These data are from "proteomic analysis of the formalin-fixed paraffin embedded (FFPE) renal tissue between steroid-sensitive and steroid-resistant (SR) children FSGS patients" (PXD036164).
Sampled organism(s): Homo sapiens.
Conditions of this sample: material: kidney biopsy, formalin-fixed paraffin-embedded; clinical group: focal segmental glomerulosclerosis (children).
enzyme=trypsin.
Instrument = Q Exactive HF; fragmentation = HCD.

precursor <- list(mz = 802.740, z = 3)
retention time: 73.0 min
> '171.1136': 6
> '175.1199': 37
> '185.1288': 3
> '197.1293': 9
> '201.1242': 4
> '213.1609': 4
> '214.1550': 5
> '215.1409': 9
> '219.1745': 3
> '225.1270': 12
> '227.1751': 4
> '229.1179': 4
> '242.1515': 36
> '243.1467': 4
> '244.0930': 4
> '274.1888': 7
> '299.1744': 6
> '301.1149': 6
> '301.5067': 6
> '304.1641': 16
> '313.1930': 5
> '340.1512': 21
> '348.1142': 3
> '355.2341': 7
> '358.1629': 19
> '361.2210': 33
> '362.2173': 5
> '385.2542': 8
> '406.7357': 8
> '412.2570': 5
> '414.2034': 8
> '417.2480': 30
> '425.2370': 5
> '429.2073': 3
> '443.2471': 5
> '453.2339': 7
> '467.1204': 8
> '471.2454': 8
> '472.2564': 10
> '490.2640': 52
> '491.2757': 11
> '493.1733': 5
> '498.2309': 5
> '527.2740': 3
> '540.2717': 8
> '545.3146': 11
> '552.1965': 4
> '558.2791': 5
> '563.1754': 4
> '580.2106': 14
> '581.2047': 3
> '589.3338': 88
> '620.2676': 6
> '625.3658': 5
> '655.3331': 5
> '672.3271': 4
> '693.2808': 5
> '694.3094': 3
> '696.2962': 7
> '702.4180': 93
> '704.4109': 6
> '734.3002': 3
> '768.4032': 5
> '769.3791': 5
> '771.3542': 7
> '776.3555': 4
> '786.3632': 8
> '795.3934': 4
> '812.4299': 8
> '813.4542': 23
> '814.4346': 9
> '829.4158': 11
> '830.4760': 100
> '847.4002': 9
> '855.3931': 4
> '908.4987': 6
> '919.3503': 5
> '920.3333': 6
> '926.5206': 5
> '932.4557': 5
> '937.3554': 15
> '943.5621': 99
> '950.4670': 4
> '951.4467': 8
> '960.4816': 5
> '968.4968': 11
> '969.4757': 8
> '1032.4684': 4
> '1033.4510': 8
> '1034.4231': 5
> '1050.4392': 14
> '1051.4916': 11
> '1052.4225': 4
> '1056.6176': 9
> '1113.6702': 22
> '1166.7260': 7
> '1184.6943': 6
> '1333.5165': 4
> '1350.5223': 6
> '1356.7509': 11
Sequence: ELDLSNNC[Trioxidation]LGDAGILQLVESVR
Est. probability: 90%
Molecular formula: C99H168N28O39S
Calculated mass: 2405.1744 Da
Organism: Homo sapiens
Neutral mass: 2405.198 Da
Residues whose order the peaks leave open: E1-D3, G10-D11, G13-I14
Assigned peaks:
LG internal 171.1136
y1 175.1199
LS internal 201.1242
LV internal 213.1609
LQ-CO internal 214.1550
a2 215.1409
b2-H2O 225.1270
IL internal 227.1751
LD internal 229.1179
LQ internal 242.1515
GDA internal 244.0930
y2 274.1888
GDAG internal 301.1149
b3-H2O 340.1512
ILQ internal 355.2341
b3 358.1629
y3 361.2210
y7-H2O 2+ 406.7357
GILQ internal 412.2570
b4-H2O 453.2339
SNNC[Trioxidation] internal 467.1204
b4 471.2454
y4-H2O 472.2564
y4 490.2640
NNC[Trioxidation]L internal 493.1733
b5-H2O 540.2717
b5 558.2791
y5 589.3338
b6 672.3271
y6 702.4180
b7 786.3632
y7-NH3 813.4542
y7 830.4760
b8-H2O 919.3503
b8-NH3 920.3333
b8 937.3554
y8 943.5621
b9 1050.4392
y10 1113.6702
y11 1184.6943
b13-NH3 1333.5165
y13 1356.7509